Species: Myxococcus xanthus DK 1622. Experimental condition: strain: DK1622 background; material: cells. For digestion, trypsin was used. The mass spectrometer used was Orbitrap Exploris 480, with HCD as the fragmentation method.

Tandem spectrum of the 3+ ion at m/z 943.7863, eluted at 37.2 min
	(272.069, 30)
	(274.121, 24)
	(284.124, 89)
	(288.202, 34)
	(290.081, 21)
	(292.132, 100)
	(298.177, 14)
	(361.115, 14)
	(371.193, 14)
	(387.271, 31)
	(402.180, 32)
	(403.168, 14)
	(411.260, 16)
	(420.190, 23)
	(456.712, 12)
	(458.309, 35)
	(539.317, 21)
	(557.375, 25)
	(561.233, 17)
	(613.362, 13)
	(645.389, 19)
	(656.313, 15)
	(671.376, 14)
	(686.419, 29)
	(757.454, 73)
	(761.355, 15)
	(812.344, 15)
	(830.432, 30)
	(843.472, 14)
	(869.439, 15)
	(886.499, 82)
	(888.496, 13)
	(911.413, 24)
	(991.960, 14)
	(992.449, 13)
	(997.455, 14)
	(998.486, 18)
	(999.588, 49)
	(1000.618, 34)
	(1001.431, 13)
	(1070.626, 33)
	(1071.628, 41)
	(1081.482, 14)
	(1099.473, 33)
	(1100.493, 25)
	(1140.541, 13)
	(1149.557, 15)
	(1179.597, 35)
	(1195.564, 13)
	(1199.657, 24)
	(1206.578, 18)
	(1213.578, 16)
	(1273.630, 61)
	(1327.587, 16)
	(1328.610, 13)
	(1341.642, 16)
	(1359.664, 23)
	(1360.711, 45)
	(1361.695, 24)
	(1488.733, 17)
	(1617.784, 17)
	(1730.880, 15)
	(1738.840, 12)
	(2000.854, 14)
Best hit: STPADPGSSEAVLQ[+0.9840]EC[+57.0215]EALEAEVAVLR
P(correct): 98%
Lower-ranked matches: none
Modifications: deamidation on Q14 and carbamidomethylation on C16; Elemental formula: C118H193N31O47S; Monoisotopic mass: 2828.3386 Da; Error: -0.5 ppm; Explained intensity: 44%; Bonds covered: 14 of 26; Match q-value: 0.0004; Source protein: Uncharacterized protein (MXAN_0371, Q1DFC8); Residues: 18-44; Residues the ladder does not order: S1-D5, P6-V12, E15-C16, L26-R27
Ions assigned:
	(272.069, 30) ?
	(274.121, 24) ?
	(284.124, 89) internal PAD
	(288.202, 34) y2
	(290.081, 21) ?
	(292.132, 100) ?
	(298.177, 14) ?
	(361.115, 14) internal C[+57.0215]EA
	(371.193, 14) internal AEVA
	(387.271, 31) y3
	(402.180, 32) ?
	(403.168, 14) ?
	(411.260, 16) ?
	(420.190, 23) ?
	(456.712, 12) ?
	(458.309, 35) y4
	(539.317, 21) ?
	(557.375, 25) y5
	(561.233, 17) ?
	(613.362, 13) ?
	(645.389, 19) ?
	(656.313, 15) ?
	(671.376, 14) ?
	(686.419, 29) y6
	(757.454, 73) y7
	(761.355, 15) ?
	(812.344, 15) ?
	(830.432, 30) ?
	(843.472, 14) ?
	(869.439, 15) ?
	(886.499, 82) y8
	(888.496, 13) ?
	(911.413, 24) ?
	(991.960, 14) ?
	(992.449, 13) ?
	(997.455, 14) ?
	(998.486, 18) ?
	(999.588, 49) y9
	(1000.618, 34) ?
	(1001.431, 13) ?
	(1070.626, 33) y10
	(1071.628, 41) y10 M+1
	(1081.482, 14) b12-H2O
	(1099.473, 33) b12
	(1100.493, 25) ?
	(1140.541, 13) ?
	(1149.557, 15) ?
	(1179.597, 35) y22^2
	(1195.564, 13) ?
	(1199.657, 24) y11
	(1206.578, 18) ?
	(1213.578, 16) ?
	(1273.630, 61) ?
	(1327.587, 16) ?
	(1328.610, 13) ?
	(1341.642, 16) b14
	(1359.664, 23) ?
	(1360.711, 45) ?
	(1361.695, 24) ?
	(1488.733, 17) y13
	(1617.784, 17) y14
	(1730.880, 15) y15
	(1738.840, 12) ?
	(2000.854, 14) ?